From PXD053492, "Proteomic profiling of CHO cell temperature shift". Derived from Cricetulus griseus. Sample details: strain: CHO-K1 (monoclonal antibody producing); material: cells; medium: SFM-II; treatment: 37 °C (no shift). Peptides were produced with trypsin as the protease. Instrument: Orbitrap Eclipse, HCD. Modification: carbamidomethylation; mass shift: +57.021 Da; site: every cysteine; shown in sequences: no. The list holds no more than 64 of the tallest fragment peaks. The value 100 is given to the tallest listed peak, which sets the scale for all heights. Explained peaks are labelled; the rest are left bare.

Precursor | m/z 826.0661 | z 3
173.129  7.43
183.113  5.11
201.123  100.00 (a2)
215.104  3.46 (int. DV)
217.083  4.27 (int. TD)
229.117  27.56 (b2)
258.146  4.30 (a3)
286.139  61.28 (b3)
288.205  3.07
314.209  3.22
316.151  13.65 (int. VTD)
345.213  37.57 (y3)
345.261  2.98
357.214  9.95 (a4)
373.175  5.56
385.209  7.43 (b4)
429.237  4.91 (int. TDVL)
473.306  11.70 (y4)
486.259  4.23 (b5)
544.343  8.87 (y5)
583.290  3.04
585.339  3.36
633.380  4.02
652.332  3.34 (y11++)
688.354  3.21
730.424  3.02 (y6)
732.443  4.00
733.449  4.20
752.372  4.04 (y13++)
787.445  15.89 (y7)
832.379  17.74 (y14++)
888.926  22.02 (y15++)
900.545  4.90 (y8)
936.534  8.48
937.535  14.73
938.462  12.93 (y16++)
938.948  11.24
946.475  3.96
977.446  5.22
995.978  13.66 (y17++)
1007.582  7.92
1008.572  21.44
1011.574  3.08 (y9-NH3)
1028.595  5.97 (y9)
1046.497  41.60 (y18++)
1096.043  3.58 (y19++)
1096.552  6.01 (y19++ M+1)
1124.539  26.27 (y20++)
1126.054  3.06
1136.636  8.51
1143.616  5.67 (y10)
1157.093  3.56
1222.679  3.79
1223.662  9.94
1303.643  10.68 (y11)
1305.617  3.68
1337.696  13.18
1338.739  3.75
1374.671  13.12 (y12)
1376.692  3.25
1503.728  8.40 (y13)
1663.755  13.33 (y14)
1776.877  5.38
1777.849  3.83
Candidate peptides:
#1 DLGVTDVLCEACDQLGWAKPTK (high)
Modified residues: only the fixed ones
Monoisotopic mass: 2475.1774 Da
Precursor error: -0.4 ppm
Bonds covered: 18 of 21
From protein: Probable ATP-dependent RNA helicase DDX47 (Ddx47, A0A8C2MCS3)
Species: Cricetulus griseus
Measured neutral mass: 2475.176 Da
Residues the ladder does not order: D1-L2, P20-K22
Apparently also in the isolation window: SLINSQAGFVTMILR, 2+, precursor 825.45. Ions: 288.21 (y2), 314.21 (b3), 633.38 (y5), 732.44 (y6), 936.53 (y8)